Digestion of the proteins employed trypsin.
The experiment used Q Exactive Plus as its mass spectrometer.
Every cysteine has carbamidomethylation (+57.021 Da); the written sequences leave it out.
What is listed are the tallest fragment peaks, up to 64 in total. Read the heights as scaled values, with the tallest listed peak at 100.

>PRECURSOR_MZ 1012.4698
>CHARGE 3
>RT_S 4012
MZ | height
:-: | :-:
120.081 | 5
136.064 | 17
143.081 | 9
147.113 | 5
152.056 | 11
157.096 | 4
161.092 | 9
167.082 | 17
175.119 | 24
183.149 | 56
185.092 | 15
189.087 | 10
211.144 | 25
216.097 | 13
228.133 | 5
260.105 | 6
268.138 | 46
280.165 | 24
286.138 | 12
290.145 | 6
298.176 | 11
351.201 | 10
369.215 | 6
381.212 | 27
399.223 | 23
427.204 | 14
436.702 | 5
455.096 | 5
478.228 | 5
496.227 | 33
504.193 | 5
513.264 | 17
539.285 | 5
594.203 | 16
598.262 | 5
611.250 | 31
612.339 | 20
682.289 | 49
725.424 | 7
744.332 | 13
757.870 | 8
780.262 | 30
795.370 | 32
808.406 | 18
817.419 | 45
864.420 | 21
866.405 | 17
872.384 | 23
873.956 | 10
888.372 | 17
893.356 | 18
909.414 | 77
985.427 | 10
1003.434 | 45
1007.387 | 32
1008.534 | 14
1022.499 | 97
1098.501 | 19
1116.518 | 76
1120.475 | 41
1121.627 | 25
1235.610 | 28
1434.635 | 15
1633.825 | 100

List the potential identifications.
{"STPIGTSCQGAMLPSITNVINLADS[Phospho]HDR": "secure, 99%"}

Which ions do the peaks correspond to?
1633.825 = y15-H3PO4, 1022.499 = y9-H3PO4, 909.414 = y8-H3PO4, 1116.518 = y20²⁺, 183.149 = int. PI-CO, 682.289 = y6-H3PO4, 817.419 = y15-H3PO4²⁺, 1120.475 = y9, 496.227 = y4-H3PO4, 795.370 = y7-H3PO4, 1007.387 = y8, 611.250 = y5-H3PO4, 780.262 = y6, 1235.610 = y11-H3PO4, 381.212 = b4-H2O, 211.144 = int. PI, 280.165 = int. LPS-H2O, 175.119 = y1, 399.223 = b4, 893.356 = y7, 513.264 = int. PSITN, 167.082 = int. PS-H2O, 866.405 = y15²⁺, 594.203 = y4, 1434.635 = y12, 185.092 = int. PS, 427.204 = y3, 216.097 = int. TN, 286.138 = b3, 298.176 = int. LPS, 873.956 = y16-H3PO4²⁺, 189.087 = b2, 161.092 = a2, 369.215 = int. TPIG, 260.105 = int. GAM, 290.145 = y2, 504.193 = y8²⁺, 228.133 = int. IN, 539.285 = b6-H2O, 157.096 = int. PS-CO

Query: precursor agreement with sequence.
Theoretical m/z 1012.4703; mass error -0.4 ppm.

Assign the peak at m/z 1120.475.
m/z 1120.475, ion y9, the last 9 residues (INLADSHDR), charge 1+.

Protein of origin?
Transformation/transcription domain-associated protein (TRRAP, Q9Y4A5), residues 2506 to 2533.

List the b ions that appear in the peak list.
b2, b3 and b4.